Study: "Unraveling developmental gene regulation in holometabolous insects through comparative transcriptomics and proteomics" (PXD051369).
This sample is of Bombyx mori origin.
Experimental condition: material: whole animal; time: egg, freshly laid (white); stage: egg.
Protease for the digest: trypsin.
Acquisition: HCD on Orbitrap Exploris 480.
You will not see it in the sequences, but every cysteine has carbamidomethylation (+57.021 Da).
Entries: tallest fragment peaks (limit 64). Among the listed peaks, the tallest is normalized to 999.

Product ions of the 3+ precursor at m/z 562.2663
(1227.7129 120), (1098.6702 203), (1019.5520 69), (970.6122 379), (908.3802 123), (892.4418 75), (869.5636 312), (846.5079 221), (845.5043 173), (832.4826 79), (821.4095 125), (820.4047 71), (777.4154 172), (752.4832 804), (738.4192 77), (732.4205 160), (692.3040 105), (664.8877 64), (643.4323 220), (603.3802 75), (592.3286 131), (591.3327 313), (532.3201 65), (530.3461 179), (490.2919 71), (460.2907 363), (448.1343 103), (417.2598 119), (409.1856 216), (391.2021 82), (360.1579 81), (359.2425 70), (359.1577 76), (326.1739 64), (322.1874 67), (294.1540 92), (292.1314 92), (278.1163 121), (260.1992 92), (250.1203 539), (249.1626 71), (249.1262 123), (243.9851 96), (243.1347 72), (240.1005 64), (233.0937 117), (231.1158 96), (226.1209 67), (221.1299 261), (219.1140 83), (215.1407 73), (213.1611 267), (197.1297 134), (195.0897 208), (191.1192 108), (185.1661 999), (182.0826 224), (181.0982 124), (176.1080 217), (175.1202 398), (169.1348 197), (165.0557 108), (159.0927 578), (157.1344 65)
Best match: GHVDPGETDWMTALR (99%)
Molecular formula: C72H109N21O24S | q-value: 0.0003 | Species: Bombyx mori | Neutral mass: 1683.777 Da | Order taken from the database: G1-H2, V3-D4, P5-E7, A13-L14
Ion assignments: Imm-W = 159.0927, y1 = 175.1202, y4 = 460.2907, y5 = 591.3327, b4 = 409.1856, b2 = 195.0897, y6 = 777.4154, b9 = 908.3802, b7 = 692.3040, y7 = 892.4418, y3 = 359.2425
Apparently also in the isolation window: NYLELTELK, 2+, precursor 561.81. Ions: y2 = 260.1992, b2 = 278.1163, b3 = 391.2021, y4 = 490.2919, y6 = 732.4205, y7 = 845.5043